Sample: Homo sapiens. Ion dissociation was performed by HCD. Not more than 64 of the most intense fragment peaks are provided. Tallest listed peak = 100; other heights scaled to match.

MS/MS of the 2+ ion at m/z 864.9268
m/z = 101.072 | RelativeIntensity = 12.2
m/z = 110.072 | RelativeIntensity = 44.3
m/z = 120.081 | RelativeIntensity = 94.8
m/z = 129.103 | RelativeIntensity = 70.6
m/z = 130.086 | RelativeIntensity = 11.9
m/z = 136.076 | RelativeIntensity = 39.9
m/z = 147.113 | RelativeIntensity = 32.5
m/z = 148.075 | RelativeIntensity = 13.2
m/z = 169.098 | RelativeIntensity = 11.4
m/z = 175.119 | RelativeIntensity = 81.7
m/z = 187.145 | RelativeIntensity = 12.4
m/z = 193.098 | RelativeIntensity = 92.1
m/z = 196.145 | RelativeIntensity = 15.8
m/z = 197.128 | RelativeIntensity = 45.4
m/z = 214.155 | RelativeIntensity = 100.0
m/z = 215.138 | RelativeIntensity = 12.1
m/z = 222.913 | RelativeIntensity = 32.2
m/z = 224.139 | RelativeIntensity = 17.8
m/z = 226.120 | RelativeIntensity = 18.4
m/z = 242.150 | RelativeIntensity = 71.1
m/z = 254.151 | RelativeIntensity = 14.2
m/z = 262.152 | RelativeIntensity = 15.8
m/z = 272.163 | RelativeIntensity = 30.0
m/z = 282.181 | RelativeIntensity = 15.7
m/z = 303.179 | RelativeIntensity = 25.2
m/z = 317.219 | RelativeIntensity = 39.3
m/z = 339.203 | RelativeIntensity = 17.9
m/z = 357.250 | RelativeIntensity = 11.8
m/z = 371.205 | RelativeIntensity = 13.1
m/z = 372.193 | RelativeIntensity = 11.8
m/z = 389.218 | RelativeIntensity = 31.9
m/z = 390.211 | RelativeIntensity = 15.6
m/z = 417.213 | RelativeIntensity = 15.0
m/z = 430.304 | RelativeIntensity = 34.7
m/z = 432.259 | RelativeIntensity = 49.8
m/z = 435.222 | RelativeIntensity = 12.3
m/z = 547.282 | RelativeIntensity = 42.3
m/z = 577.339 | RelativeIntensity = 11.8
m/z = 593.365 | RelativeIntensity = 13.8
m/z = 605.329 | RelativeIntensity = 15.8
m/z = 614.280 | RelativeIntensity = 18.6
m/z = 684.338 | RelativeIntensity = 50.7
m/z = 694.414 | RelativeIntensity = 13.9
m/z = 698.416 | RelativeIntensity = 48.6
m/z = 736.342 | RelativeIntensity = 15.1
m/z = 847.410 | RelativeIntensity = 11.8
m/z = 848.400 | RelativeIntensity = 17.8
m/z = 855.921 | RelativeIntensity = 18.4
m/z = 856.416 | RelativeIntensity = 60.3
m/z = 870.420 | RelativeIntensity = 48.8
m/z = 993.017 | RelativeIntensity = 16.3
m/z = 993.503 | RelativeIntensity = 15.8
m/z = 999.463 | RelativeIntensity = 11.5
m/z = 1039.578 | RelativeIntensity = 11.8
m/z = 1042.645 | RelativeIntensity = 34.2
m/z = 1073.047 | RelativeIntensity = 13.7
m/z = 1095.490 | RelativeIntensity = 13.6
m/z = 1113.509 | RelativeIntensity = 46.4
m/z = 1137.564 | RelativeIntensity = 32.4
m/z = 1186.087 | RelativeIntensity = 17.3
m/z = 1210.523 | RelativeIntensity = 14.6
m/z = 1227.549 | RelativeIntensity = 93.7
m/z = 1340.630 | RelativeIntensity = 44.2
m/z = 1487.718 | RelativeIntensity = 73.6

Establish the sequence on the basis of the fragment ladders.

The precursor at m/z 864.9268 with charge 2+ has a neutral mass of 1727.839 Da.

Take water plus a proton (19.018) as the start and read the y series from the C-terminus:
y1 175.119: +156.101 = R
y2 262.152: +87.033 = S
y4 432.259: +170.107 = perhaps A + V, or G + L/I (order unknown)
y5 547.282: +115.023 = D
y6 684.338: +137.056 = H
y7 870.420: +186.082 = W
y8 999.463: +129.043 = E
y9 1113.509: +114.046 = N
y10 1227.549: +114.040 = N
y11 1340.630: +113.081 = L/I
y12 1487.718: +147.088 = F
Spacing between the final y ion and MH+: 241.13 = perhaps L/I + Q (order unknown)

With a proton (1.007) as the starting point, the b ladder from the N-terminus reads:
b2 242.150: +241.143 = perhaps L/I + Q (order unknown)
b3 389.218: +147.068 = F

Reading, N- to C-terminus: <gap 241.143>FLNNEWHD<gap 170.107>SR (unresolved stretches are given as masses). Mass does not tell L from I, so L stands for either.

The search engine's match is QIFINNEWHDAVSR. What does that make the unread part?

241.143: QI, 241.143 by calculation
170.107: AV, 170.106 by calculation
Calculated mass 1727.838 Da; observed 1727.839 Da.

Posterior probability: 99%
Fragment ions: {"a1+": 101.07, "immonium H": 110.07, "immonium F": 120.08, "y1+": 175.12, "a2+": 214.16, "b2-H2O+": 224.14, "b2+": 242.15, "y2+": 262.15, "b3-H2O+": 371.21, "b3-NH3+": 372.19, "b3+": 389.22, "y4+": 432.26, "y5+": 547.28, "y10++": 614.28, "y6+": 684.34, "prec-H2O++": 855.92, "prec-NH3++": 856.42, "y7+": 870.42, "y8+": 999.46, "y9-H2O+": 1095.49, "y9+": 1113.51, "y10-NH3+": 1210.52, "y10+": 1227.55, "y11+": 1340.63, "y12+": 1487.72}